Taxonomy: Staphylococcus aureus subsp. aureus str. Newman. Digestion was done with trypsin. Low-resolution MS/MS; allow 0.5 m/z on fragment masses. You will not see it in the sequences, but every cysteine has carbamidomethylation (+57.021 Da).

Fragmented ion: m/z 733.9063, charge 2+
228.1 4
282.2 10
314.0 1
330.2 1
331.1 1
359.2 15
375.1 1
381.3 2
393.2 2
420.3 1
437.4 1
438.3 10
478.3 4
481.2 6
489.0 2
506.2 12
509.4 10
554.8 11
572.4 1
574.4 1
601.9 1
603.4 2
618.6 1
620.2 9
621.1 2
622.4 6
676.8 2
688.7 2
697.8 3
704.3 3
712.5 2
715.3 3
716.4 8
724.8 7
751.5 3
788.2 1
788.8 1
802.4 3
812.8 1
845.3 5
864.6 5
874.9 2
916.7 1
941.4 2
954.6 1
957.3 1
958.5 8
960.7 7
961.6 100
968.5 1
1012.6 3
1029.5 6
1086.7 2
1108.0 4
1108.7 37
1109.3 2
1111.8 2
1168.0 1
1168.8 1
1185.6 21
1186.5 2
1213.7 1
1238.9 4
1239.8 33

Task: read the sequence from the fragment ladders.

Since the precursor at m/z 733.9063 has charge 2+, its neutral mass is 1465.798 Da.

The y series is read from the C-terminus and starts from water plus a proton (19.018):
y ion 282.2: +263.2 = a gap of unknown composition
y ion 381.3: +99.1 = V
y ion 438.3: +57.0 = G
y ion 509.4: +71.1 = A
y ion 622.4: +113.0 = L/I
y ion 751.5: +129.1 = E
y ion 864.6: +113.1 = L/I
y ion 961.6: +97.0 = P
y ion 1108.7: +147.1 = F
y ion 1239.8: +131.1 = M
Gap between the last y ion and the whole peptide (MH+): 227.0 = a gap that may be A + R, or K/Q + V, or L/I + N (this step gives no order)

Take a proton (1.007) as the start and read the b series from the N-terminus:
b2 228.1: +227.1 = a gap that may be A + R, or K/Q + V, or L/I + N (this step gives no order)
b3 359.2: +131.1 = M
b4 506.2: +147.0 = F
b5 603.4: +97.2 = P
b6 716.4: +113.0 = L/I
b8 958.5: +242.1 = a gap that may be E + L/I, or K/Q + N (this step gives no order)
b9 1029.5: +71.0 = A
b10 1086.7: +57.2 = G
b11 1185.6: +98.9 = V
From the final b ion to the full peptide (MH+, water subtracted): 263.2 = a gap of unknown composition

Partial sequence: [227.1 Da]MFPLELAGV[263.2 Da]. Read L as L or I.

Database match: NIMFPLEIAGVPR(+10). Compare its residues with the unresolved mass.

227.1: NI, 227.127 by calculation
263.2: PR(+10), 263.162 by calculation
Its calculated mass is 1465.799 Da, and the precursor gives 1465.798.

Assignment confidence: 0.99
Annotation: y9 961.6, y10 1108.7, y11 1239.8, b11 1185.6, b3 359.2, b4 506.2, y10^2+ 554.8, y4 438.3, y2 282.2, y5 509.4, y11^2+ 620.2, b8 958.5, b6 716.4, y9^2+ 481.2, y6 622.4, b9 1029.5, y8 864.6, a4 478.3, b2 228.1, y7 751.5, b9-NH3 1012.6, b5 603.4, y3 381.3, y12^2+ 676.8, b10 1086.7, b11 M+1 1186.5